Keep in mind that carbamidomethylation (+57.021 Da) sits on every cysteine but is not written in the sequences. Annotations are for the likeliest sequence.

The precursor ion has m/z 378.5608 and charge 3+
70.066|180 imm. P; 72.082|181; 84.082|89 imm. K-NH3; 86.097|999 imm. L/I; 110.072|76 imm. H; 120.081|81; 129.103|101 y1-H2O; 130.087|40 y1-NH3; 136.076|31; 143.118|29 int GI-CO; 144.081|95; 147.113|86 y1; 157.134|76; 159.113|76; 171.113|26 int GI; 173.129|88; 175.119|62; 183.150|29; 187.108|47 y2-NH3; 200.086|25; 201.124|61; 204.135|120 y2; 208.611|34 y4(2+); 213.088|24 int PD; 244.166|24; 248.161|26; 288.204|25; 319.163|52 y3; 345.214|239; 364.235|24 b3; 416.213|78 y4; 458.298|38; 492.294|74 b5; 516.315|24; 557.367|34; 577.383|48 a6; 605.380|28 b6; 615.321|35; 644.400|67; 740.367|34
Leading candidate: ILHAGILPDGK (confidence 0.99)
PTMs: none
Calculated mass: 1132.6604 Da
Precursor error: +0.1 ppm
Share of listed intensity explained: 61%
Bond coverage: 7 of 10
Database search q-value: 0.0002
Protein: CENP-V/GFA domain-containing protein (SMACR_01049, A0A8S8ZWY5)
Position in protein: 92-102
Protein's organism: Sordaria macrospora

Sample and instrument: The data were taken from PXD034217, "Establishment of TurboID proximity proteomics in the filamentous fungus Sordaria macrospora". The sample originates from Sordaria macrospora. The sample: material: mycelium; medium: Sordaria Westergaard's medium with 50 nM biotin and 40 mg/L arginine; time: 4 days growth; treatment: biotin boost 10 µM, 30 min; extract: biotin affinity purification (Strep-Tactin). Protein digestion was performed with trypsin. Recorded on Q Exactive HF. Multiply charged fragments may be listed at their singly charged m/z, since the data were charge-deconvoluted.